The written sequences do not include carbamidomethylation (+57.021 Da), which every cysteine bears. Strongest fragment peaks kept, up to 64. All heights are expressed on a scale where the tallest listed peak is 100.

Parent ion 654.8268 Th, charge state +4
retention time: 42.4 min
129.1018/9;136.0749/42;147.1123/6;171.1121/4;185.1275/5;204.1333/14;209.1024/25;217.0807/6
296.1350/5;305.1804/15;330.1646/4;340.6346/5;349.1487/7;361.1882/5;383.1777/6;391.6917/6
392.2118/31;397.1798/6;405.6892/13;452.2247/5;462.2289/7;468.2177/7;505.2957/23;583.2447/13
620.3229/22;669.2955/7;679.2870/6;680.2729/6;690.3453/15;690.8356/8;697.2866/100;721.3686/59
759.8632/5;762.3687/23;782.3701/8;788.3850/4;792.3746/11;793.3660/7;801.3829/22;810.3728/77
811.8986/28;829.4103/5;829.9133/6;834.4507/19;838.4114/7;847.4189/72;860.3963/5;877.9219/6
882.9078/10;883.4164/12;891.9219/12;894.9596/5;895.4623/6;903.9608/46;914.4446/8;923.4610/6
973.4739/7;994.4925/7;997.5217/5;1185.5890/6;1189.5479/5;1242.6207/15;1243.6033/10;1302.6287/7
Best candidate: AHSTADNILAVGSHGSTYITDISTGK
Estimated probability: 99%
Formula: C111H178N32O41
Calculated mass: 2615.2827 Da
Share of listed intensity explained: 88%
Bond coverage: 23 of 25
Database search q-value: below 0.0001
Protein: Coronin-7 (pod-1, K8ESK9)
Residues: 180-205
Organism: Caenorhabditis elegans
Residues the ladder does not order: A1-H2, G12-S13
Ions assigned:
b7: 697.2866
b8: 810.3728
y17++: 847.4189
y7: 721.3686
y18++: 903.9608
immonium Y: 136.0749
y4: 392.2118
y16++: 811.8986
b2: 209.1024
y15++: 762.3687
y5: 505.2957
b17-H2O++: 801.3829
y6: 620.3229
y8: 834.4507
y3: 305.1804
y12: 1242.6207
y13++: 690.3453
y2: 204.1333
b8++: 405.6892
b6: 583.2447
b18-NH3++: 883.4164
b18++: 891.9219
b18-H2O++: 882.9078
y1-H2O: 129.1018
a8: 782.3701
b10: 994.4925
y17-H2O++: 838.4114
b5: 468.2177
b7++: 349.1487
b9++: 462.2289
a7: 669.2955
b9: 923.4610
y1: 147.1123
a9: 895.4623
y11: 1185.5890
internal-TD: 217.0807
b4: 397.1798
b7-NH3++: 340.6346
b16++: 759.8632
y7++: 361.1882
y18-H2O++: 894.9596
y9: 997.5217
internal-LA: 185.1275
b3: 296.1350
internal-ITD: 330.1646
internal-AV: 171.1121

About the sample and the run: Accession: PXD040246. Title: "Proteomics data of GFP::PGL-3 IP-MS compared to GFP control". The biological material was derived from Caenorhabditis elegans. Recorded for this sample: material: embryos; treatment: heat stress (26 °C); extract: GFP-Trap immunoprecipitation. The digest was prepared with trypsin. Acquired on Orbitrap Exploris 480 with HCD.